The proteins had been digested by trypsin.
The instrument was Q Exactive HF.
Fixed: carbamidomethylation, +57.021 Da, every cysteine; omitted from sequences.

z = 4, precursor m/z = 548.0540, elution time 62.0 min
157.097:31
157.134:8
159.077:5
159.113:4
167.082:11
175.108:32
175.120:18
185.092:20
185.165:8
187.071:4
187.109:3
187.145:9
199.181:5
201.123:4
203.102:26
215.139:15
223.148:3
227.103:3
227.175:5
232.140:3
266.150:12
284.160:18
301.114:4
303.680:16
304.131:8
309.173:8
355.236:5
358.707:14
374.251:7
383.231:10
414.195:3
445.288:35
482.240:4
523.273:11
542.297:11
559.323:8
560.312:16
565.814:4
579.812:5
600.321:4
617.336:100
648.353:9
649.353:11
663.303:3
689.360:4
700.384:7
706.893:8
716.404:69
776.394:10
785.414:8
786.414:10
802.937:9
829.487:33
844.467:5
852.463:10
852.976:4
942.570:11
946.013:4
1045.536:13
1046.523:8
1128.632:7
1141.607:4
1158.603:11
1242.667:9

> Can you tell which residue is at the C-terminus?
Arginine (R).

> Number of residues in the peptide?
21 residues in total.

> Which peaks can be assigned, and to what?
mz,ion
175.120,y1+ +R
374.251,y3+ +AK
445.288,y4+ +A
223.148,y4++
560.312,y5+ +D
617.336,y6+ +G
309.173,y6++
716.404,y7+ +V
358.707,y7++
829.487,y8+ +I
942.570,y9+ +I
1128.632,y11+ +GE
1242.667,y12+ +N
802.937,y15++ +SFK
852.463,y16++ +V
203.102,b2+ +TT
542.297,y5-H2O+
185.092,b2-H2O+
175.108,a2+
157.097,internal VG
159.077,internal GE-CO
159.113,internal SV-CO
187.071,internal GE
187.109,internal SV
199.181,internal II-CO
227.175,internal II
266.150,internal PSV-H2O
284.160,internal PSV
301.114,internal NGE
383.231,internal PSVV
414.195,internal NGEI

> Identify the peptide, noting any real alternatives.
TTPSVVSFKNGEIIVGDAAKR
Confidence: 0.99

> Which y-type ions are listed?
y1, y3, y4, y5, y6, y7, y8, y9, y11, y12, y15 and y16.

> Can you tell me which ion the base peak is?
At m/z 617.336: y6+, corresponding to the last 6 residues (GDAAKR), charge 1+.

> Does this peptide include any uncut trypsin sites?
Yes, 2: after K9 and K20.

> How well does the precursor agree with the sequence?
Theoretical m/z 548.0536; mass error +0.8 ppm.